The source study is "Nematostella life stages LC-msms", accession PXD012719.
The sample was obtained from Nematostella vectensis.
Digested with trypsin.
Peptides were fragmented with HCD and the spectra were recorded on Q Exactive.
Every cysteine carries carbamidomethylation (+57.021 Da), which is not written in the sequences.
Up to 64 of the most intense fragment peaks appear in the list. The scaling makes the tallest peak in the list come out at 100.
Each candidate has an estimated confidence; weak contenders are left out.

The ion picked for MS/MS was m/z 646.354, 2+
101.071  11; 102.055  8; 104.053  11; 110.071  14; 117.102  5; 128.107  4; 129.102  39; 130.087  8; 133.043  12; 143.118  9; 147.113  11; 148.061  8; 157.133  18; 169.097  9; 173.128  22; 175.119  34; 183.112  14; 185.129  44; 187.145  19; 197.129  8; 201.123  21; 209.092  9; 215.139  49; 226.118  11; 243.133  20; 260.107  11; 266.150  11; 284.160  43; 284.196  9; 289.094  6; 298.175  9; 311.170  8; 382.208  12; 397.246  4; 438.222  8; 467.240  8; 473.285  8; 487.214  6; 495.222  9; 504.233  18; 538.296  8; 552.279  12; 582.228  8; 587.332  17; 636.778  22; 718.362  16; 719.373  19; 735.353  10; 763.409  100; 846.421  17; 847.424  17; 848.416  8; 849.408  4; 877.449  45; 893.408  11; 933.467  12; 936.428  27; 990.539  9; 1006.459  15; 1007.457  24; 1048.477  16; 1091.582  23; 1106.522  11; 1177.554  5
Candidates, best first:
* VTTLNPQYTVR, 0.99
Modifications: none | Molecular formula: C57H94N16O18 | Theoretical neutral mass: 1290.6932 Da | Explained intensity: 33% | Bond coverage: 6 of 10 | Source protein: Luciferin 4-monooxygenase (NEMVEDRAFT_v1g180632, A7RPW4) | Precursor neutral mass: 1290.693 Da
Fragment ions: y1 = 175.119, y4 = 538.296, y6 = 763.409, y6++ = 382.208, y7 = 877.449, y8 = 990.539, y9 = 1091.582, b2 = 201.123, b2-H2O = 183.112, b3-H2O = 284.160, b4-H2O = 397.246, a2 = 173.128, imm(Q) = 101.071